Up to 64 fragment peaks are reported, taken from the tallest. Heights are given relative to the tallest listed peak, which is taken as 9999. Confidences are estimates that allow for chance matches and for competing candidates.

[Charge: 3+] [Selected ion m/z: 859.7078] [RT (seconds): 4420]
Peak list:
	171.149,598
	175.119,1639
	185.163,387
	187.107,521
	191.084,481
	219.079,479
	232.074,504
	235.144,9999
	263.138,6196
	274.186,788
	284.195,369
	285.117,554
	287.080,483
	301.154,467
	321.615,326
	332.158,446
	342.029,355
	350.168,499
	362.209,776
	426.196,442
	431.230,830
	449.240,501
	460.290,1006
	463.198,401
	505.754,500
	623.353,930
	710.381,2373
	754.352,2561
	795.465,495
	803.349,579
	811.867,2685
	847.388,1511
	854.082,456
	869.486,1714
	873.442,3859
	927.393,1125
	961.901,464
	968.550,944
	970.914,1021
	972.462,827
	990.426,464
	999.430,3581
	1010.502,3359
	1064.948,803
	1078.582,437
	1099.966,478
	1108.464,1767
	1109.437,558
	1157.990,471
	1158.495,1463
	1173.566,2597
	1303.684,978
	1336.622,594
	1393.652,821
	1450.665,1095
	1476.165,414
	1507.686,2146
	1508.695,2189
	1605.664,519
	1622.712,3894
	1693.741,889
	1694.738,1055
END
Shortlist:
- YVVSMGSC[+57.0215]AN[+0.9840]GGGYYHYSYSVVR - 0.99
PTMs: carbamidomethylation on C8 and deamidation on N10 | Chemical formula: C114H161N29O36S2 | Monoisotopic mass: 2576.1100 Da | From protein: NADH dehydrogenase [ubiquinone] iron-sulfur protein 7, mitochondrial (NDUFS7, O75251) | Residues: 146-168 | Organism: Homo sapiens | Observed mass: 2576.102 Da | Order not fixed by the main ion series: Y1-V2, S20-V21
Peak identities:
m/z 175.119: y1
m/z 187.107: int VS
m/z 191.084: int SM-CO
m/z 219.079: int SM
m/z 232.074: int C[+57.0215]A
m/z 235.144: a2
m/z 263.138: b2
m/z 274.186: y2
m/z 332.158: int YSV-H2O
m/z 350.168: int YSV
m/z 362.209: b3
m/z 431.230: b4-H2O
m/z 449.240: b4
m/z 460.290: y4
m/z 505.754: y8²⁺
m/z 623.353: y5
m/z 710.381: y6
m/z 754.352: y13²⁺
m/z 803.349: y14-NH3²⁺
m/z 811.867: y14²⁺
m/z 847.388: y15²⁺
m/z 873.442: y7
m/z 927.393: y16²⁺
m/z 961.901: y17-H2O²⁺
m/z 970.914: y17²⁺
m/z 990.426: y18-H2O²⁺
m/z 999.430: y18²⁺
m/z 1010.502: y8
m/z 1064.948: y19²⁺
m/z 1099.966: y20-NH3²⁺
m/z 1108.464: y20²⁺
m/z 1109.437: b11-H2O
m/z 1157.990: y21²⁺
m/z 1173.566: y9
m/z 1336.622: y10
m/z 1393.652: y11
m/z 1450.665: y12
m/z 1507.686: y13
m/z 1508.695: y13 iso1
m/z 1622.712: y14
m/z 1693.741: y15
m/z 1694.738: y15 iso1

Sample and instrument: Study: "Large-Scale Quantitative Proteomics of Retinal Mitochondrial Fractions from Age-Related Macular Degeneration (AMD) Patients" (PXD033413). The sample comes from Homo sapiens. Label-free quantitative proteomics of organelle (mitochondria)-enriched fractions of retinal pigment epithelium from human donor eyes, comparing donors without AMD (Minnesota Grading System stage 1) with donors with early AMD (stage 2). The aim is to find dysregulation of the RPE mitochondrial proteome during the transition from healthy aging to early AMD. Sample details: material: retinal pigment epithelium, organelle-enriched fraction; clinical group: early AMD (Minnesota Grading System stage 2). The enzyme used for digestion was trypsin. Data were collected on Orbitrap Fusion Lumos.